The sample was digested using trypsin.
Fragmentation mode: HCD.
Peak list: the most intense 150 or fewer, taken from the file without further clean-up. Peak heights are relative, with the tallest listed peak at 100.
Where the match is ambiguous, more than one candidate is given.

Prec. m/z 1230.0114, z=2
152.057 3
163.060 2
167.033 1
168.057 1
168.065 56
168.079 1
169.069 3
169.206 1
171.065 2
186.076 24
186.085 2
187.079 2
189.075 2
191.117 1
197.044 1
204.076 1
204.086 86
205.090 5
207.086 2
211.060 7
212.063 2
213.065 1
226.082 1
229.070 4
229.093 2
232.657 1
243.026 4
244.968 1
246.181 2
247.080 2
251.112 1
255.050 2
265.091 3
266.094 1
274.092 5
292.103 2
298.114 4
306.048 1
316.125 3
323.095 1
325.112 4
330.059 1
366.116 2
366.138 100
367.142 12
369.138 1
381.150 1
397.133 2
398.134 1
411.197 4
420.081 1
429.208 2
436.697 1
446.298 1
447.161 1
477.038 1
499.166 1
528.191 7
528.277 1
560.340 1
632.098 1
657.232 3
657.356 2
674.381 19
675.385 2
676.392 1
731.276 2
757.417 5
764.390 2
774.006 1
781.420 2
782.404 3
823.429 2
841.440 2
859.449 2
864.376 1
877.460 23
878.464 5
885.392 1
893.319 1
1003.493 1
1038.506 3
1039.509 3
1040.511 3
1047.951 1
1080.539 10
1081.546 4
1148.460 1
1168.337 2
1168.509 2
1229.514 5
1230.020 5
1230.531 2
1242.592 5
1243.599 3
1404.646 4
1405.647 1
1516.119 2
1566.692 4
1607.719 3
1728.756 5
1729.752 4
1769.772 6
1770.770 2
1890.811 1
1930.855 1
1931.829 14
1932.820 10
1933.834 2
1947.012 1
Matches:
#1 GGNLSVK carrying about 1785 Da of N-glycan of unsettled composition, probability 0.90
Measured neutral mass: 2458.008 Da
Fragment annotation: 246.181 [y2], 446.298 [y4], 229.093 [b3], 429.208 [b5], 528.277 [b6], 411.197 [b5-H2O], 168.065 [ox HexNAc-2H2O], 186.076 [ox HexNAc-H2O], 204.086 [ox HexNAc], 366.138 [ox HexHexNAc], 528.191 [ox Hex2HexNAc], 674.381 [Y0], 877.460 [Y1], 1080.539 [Y2], 1242.592 [Y3], 1404.646 [Y4], 1566.692 [Y5], 169.069 [ox HexNAc-2H2O+i], 187.079 [ox HexNAc-H2O+i], 205.090 [ox HexNAc+i], 367.142 [ox HexHexNAc+i], 675.385 [Y0+i], 676.392 [Y0+2i], 878.464 [Y1+i], 1081.546 [Y2+i], 1243.599 [Y3+i], 1405.647 [Y4+i]